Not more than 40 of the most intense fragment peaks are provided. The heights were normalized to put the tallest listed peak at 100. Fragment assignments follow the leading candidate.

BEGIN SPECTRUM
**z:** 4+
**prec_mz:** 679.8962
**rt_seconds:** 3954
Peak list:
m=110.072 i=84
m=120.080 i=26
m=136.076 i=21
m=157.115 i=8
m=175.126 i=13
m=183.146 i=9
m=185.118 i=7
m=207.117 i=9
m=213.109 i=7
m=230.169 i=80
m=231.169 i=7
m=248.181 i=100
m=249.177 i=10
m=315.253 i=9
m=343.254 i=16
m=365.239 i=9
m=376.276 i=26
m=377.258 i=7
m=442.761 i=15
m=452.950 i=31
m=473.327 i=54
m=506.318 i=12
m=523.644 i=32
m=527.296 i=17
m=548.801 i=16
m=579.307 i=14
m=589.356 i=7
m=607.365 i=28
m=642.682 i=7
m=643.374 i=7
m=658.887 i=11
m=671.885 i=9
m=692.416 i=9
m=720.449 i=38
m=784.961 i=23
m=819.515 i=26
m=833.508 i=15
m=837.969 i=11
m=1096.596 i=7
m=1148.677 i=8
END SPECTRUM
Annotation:
* 376.276 = y1
* 473.327 = y2
* 452.950 = y8^3
* 784.961 = y10^2
* 523.644 = y10^3
* 343.254 = b1
* 506.318 = b2
* 607.365 = b3
* 720.449 = b4
* 819.515 = b5
* 1148.677 = b8
* 589.356 = b3-H2O
* 136.076 = immonium Y
* 230.169 = cleaved tag
Proposed sequence: [TMT6plex]-LYTLVLTDPDAPSRK[TMT6plex]DPK[TMT6plex] (secure)
Mass error: -8.2 ppm; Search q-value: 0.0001; Stretches of unproven order: L6-D8, P9-D10, A11-D16

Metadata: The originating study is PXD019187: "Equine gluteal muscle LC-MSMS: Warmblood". Origin (species): Equus caballus. The sample: strain: Warmblood; material: gluteus medius muscle; mixed groups: myofibrillar myopathy and control horses in one TMT10 set; extract: RIPA buffer protein extract, tryptic peptides. For digestion, trypsin was used. The mass spectrometer was Q Exactive HF.